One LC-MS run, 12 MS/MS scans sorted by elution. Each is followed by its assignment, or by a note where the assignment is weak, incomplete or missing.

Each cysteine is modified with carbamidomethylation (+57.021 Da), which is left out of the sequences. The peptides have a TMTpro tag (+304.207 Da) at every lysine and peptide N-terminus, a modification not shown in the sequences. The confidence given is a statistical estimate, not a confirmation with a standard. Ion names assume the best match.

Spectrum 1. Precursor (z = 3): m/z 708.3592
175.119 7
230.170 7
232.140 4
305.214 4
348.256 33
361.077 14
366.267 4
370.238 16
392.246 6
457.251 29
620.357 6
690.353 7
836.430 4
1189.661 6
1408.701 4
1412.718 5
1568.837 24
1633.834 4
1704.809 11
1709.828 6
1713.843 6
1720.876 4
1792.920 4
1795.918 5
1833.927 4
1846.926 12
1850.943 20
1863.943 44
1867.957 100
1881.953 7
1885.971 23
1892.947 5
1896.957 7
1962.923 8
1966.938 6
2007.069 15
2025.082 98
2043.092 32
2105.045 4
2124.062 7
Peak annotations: 175.119: y1, 232.140: y2, 305.214: whole tag, 392.246: b1, 457.251: y4, 620.357: b3, 836.430: b5, 1189.661: y9-H3PO4, 1568.837: b10-H3PO4, 1633.834: y13-H3PO4
Plausible peptides:
- SVESEGSSKS[Phospho]PQGR (prob. 75%)
- SVESEGS[Phospho]SKSPQGR (prob. 5%)
- SVESEGSS[Phospho]KSPQGR (prob. 5%)
The doubt is over which residue is modified.
Protein match: Similar to chromosome 13 open reading frame 7 (Predicted) (Obi1, A6HUB2) | Location: 558-571

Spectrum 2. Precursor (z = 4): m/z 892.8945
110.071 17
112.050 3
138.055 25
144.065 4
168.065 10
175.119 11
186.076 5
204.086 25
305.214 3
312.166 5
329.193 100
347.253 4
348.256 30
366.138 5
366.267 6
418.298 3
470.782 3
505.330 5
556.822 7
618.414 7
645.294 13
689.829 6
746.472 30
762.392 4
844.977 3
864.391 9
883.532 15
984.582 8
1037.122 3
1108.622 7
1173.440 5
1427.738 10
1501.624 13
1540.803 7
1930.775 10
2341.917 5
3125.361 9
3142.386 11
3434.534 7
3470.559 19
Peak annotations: 110.071: H immonium, 175.119: y1, 305.214: whole tag, 312.166: y3-NH3, 329.193: y3, 418.298: b1, 505.330: b2, 556.822: b7(2+), 618.414: b3, 645.294: y7, 746.472: b4, 762.392: b11-NH3(2+), 883.532: b5, 984.582: b6, 1501.624: y15-H3PO4, 1540.803: b11, 1930.775: y19-H3PO4, 3142.386: b27-H3PO4
Plausible peptides:
- LSLQHTQQNADGQEDGES[Phospho]ERNSDGSGDPGR (prob. 45%)
- LSLQHTQQNADGQEDGESERNS[Phospho]DGSGDPGR (prob. 45%)
The doubt is over which residue is modified.

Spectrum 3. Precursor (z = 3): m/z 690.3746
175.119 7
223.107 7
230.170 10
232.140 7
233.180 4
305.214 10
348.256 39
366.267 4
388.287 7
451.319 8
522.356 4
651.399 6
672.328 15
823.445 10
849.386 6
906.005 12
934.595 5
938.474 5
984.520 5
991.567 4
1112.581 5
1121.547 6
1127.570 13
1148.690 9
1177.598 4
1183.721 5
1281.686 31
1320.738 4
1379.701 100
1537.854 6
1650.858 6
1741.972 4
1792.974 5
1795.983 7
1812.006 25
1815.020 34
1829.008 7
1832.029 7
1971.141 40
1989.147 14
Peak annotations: 305.214: whole tag, 451.319: y1, 522.356: y2, 651.399: y3, 823.445: y5, 934.595: b3-H3PO4, 938.474: y6, 1148.690: b5-H3PO4, 1320.738: b7-H3PO4
Plausible peptides:
- QKS[Phospho]VDGDEAK (prob. 90%)
Modifications: phosphorylation on S3 | Molecular formula: C67[13C]21H149N16[15N]6O31P | Protein match: Synaptotagmin-6 (Syt6, Q62746) | Location: 215-224

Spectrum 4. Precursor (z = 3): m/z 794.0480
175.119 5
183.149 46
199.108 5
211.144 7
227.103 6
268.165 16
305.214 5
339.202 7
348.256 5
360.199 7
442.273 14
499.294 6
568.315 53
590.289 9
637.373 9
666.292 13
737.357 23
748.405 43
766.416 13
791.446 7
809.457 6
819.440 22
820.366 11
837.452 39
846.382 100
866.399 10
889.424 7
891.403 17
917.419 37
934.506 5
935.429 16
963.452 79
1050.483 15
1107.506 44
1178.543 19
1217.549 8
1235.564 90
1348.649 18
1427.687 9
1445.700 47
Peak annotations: 175.119: y1, 183.149: internal PI-CO, 199.108: internal PT, 211.144: internal PI, 227.103: internal PE, 268.165: internal PIG, 305.214: whole tag, 339.202: internal APIG, 360.199: y3, 442.273: b1, 499.294: b2, 568.315: b3-H3PO4, 590.289: y5, 666.292: b3, 737.357: y6, 766.416: b5-H3PO4, 837.452: b6-H3PO4, 846.382: b5-H2O, 866.399: y7, 917.419: b6-H2O, 934.506: b7-H3PO4, 935.429: b6, 963.452: y8, 1050.483: y9, 1107.506: y10, 1178.543: y11, 1217.549: y12-H2O, 1235.564: y12, 1348.649: y13, 1427.687: y14-H2O, 1445.700: y14
Plausible peptides:
- HGS[Phospho]PTAPIGAGSPEFTEQGR (prob. 99%)
Modifications: phosphorylation on S3 | Molecular formula: C93[13C]7H156N27[15N]2O36P | Protein match: Pleckstrin homology domain containing A7 (Plekha7, A0A8I6A1V7) | Location: 483-502

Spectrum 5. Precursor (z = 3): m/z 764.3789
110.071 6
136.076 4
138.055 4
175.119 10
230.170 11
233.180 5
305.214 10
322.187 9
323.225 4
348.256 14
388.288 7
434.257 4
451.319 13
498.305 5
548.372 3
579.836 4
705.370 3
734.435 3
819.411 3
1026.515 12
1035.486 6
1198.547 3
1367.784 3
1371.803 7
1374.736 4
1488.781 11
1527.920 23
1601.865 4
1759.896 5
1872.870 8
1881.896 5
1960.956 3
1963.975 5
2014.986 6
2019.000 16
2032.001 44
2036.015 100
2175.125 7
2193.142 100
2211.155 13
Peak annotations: 136.076: Y immonium, 175.119: y1, 305.214: whole tag, 322.187: y2, 434.257: b1, 498.305: b3(2+), 579.836: b4(2+), 705.370: y6-H3PO4, 819.411: y7-H3PO4, 1035.486: y9-H3PO4, 1198.547: y10-H3PO4, 1374.736: b6, 1488.781: b7, 1601.865: b8, 1759.896: y12-H3PO4
Plausible peptides:
- EKEYSENLS[Phospho]NSFR (prob. 50%)
- EKEYSENLSNS[Phospho]FR (prob. 50%)
The doubt is over which residue is modified.

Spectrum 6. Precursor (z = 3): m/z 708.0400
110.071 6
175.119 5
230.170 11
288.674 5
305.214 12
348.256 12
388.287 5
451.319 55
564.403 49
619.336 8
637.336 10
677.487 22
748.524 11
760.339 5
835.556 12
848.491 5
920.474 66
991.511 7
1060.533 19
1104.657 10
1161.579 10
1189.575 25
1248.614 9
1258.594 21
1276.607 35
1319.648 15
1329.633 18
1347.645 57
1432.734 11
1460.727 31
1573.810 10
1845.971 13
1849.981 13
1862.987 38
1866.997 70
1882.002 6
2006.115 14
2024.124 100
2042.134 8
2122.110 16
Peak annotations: 288.674: b2(2+), 305.214: whole tag, 451.319: y1, 564.403: y2, 677.487: y3, 748.524: y4, 835.556: y5, 920.474: b6, 991.511: b7, 1060.533: b8-H3PO4, 1104.657: y8-H3PO4, 1189.575: b9-H3PO4, 1276.607: b10-H3PO4, 1347.645: b11-H3PO4, 1460.727: b12-H3PO4, 1573.810: b13-H3PO4, 2122.110: prec
Plausible peptides:
- RDTAGDAS[Phospho]ESALLK (prob. 98%)
Modifications: phosphorylation on S8 | Molecular formula: C74[13C]14H151N20[15N]4O33P | Protein match: Sodium/potassium-transporting ATPase subunit alpha-2 (Atp1a2, P06686) | Location: 443-456

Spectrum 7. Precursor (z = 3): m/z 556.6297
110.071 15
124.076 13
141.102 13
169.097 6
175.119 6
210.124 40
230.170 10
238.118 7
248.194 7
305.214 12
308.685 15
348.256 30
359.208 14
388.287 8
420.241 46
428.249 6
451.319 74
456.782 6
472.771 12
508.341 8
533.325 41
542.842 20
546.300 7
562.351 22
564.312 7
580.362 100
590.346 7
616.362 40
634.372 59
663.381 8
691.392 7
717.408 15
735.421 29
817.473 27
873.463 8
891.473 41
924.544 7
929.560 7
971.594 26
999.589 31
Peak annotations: 305.214: whole tag, 420.241: b1, 451.319: y1, 533.325: b2, 562.351: y2-H2O, 580.362: y2, 616.362: b3-H2O, 634.372: b3, 717.408: b4-H2O, 735.421: b4, 891.473: b6-H3PO4
Plausible peptides:
- DLTTS[Phospho]SVEK (prob. 50%)
- DLTTSS[Phospho]VEK (prob. 45%)
The doubt is over which residue is modified.
Protein match: Microtubule-associated protein 1B (Map1b, P15205) | Location: 1843-1851

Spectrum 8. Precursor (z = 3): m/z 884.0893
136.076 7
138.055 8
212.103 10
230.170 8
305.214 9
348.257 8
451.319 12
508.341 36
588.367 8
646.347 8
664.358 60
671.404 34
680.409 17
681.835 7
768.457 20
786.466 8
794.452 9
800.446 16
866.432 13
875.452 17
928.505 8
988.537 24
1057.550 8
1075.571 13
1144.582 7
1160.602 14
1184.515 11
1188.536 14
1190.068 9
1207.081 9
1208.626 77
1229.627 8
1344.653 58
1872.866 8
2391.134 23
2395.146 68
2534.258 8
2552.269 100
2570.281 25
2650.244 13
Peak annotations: 136.076: Y immonium, 305.214: whole tag, 451.319: y1, 508.341: y2, 646.347: b4-H2O, 664.358: b4, 671.404: y3, 800.446: y4, 875.452: b6, 928.505: y5, 988.537: b7, 1057.550: y6, 1075.571: b8, 1144.582: y7, 2650.244: prec
Plausible peptides:
- GSSQPNLSTS[Phospho]YSEQEYGK (prob. 50%)
- GSSQPNLSTSY[Phospho]SEQEYGK (prob. 20%)
- GSSQPNLST[Phospho]SYSEQEYGK (prob. 20%)
The doubt is over which residue is modified.
Protein match: Epsin 2 (Epn2, F1LQ45) | Location: 171-188

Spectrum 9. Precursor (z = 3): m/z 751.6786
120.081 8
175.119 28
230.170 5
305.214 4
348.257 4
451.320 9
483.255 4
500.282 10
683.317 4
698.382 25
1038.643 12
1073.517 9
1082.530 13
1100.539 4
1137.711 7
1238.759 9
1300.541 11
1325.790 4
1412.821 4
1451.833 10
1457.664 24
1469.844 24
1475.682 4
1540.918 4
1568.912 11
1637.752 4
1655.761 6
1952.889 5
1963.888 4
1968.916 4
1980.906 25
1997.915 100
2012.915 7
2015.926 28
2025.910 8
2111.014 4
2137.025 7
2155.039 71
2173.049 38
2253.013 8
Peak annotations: 120.081: F immonium, 175.119: y1, 305.214: whole tag, 483.255: y4-NH3, 500.282: y4, 683.317: b3, 698.382: y6, 1073.517: b6, 1082.530: y10-H3PO4, 1457.664: b10-H3PO4, 1655.761: b12-H3PO4, 1963.888: b14, 2253.013: prec
Plausible peptides:
- MSCFSRPSMS[Phospho]PTPLDR (prob. 70%)
- MSCFSRPS[Phospho]MSPTPLDR (prob. 15%)
- another sequence or form (prob. 15%)
The doubt is over which residue is modified.

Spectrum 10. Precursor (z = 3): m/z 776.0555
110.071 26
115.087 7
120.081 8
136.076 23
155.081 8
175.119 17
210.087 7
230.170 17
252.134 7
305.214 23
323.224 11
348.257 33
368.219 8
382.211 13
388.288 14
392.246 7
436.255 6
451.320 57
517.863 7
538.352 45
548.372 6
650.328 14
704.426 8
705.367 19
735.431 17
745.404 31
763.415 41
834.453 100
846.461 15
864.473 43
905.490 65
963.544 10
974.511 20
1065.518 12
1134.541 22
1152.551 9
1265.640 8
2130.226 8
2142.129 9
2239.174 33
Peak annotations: 305.214: whole tag, 368.219: y4-H3PO4(2+), 451.320: y1, 538.352: y2, 650.328: b3, 735.431: y4-H3PO4, 745.404: b4-H2O, 763.415: b4, 834.453: b5, 864.473: y5-H3PO4, 905.490: b6, 963.544: y6-H3PO4, 1065.518: b7, 1134.541: b8-H2O, 1152.551: b8, 1265.640: b9
Plausible peptides:
- EESLAACSLVES[Phospho]QSK (prob. 99%)
Modifications: phosphorylation on S12 | Molecular formula: C82[13C]14H163N20[15N]4O37PS | Protein match: Immunoglobulin superfamily containing leucine-rich repeat protein 2 (Islr2, M0R4G0) | Location: 694-708

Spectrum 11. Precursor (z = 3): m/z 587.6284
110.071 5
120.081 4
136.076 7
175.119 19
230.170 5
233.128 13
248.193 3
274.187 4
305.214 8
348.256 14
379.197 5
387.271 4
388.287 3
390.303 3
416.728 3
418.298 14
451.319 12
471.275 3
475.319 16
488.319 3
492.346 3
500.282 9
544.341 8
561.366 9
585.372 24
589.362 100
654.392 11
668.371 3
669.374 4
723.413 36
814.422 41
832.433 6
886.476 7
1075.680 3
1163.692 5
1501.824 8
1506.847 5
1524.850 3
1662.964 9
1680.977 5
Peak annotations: 136.076: Y immonium, 175.119: y1, 274.187: y2, 305.214: whole tag, 387.271: y3, 390.303: a1, 418.298: b1, 475.319: b2, 488.319: y4, 561.366: a3, 585.372: y5, 589.362: b3, 654.392: y6-H3PO4, 814.422: y7-H3PO4
Plausible peptides:
- LGNPYCS[Phospho]PTLVR (prob. 95%)
Modifications: phosphorylation on S7 | Molecular formula: C68[13C]7H123N18[15N]2O24PS | Protein match: SH2 domain containing 5 (Sh2d5, A0A096MJD8) | Location: 287-298

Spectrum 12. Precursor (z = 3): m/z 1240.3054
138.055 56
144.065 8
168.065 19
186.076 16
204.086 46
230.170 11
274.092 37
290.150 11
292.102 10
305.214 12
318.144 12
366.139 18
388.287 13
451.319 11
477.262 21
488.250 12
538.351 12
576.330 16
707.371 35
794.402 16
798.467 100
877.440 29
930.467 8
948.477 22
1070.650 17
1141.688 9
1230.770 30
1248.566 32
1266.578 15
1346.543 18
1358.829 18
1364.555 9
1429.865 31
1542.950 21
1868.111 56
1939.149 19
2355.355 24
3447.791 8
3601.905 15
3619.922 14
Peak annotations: 305.214: whole tag, 318.144: internal PGY, 451.319: y1, 477.262: b2, 488.250: internal PGYVA, 538.351: y2, 576.330: b3, 707.371: b4, 794.402: b5, 798.467: y4, 877.440: b6-H3PO4, 948.477: b7-H3PO4, 1230.770: y5, 1266.578: b10-H3PO4, 1346.543: b10-H2O, 1358.829: y6, 1364.555: b10, 1429.865: y7, 1542.950: y8, 1868.111: y11, 1939.149: y12, 2355.355: y16
Plausible peptides:
- GDVMST[Phospho]ACGTPGYVAPEVLAQKPYSK (prob. 80%)
- GDVMSTACGT[Phospho]PGYVAPEVLAQKPYSK (prob. 15%)
The doubt is over which residue is modified.
Protein match: calcium/calmodulin-dependent protein kinase (Camk1d, A6JLY7) | Location: 175-200

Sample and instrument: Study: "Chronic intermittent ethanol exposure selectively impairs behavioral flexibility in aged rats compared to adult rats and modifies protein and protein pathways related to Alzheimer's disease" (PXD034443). Source organism: Rattus norvegicus. Hippocampus homogenized in 8 M urea/HEPES by sonication, reduced with TCEP, alkylated with iodoacetamide, trypsin digested; TMTpro labelled, fractionated, phosphopeptides enriched for phospho runs; analysed on Q Exactive HF. Sample details: material: hippocampus; time: aged (70 weeks old at start); extract: phosphopeptide enrichment; tmt mix: ethanol gavage and water gavage rats; fraction: 5. Digestion of the proteins employed trypsin. Mass spectrometer: Q Exactive HF.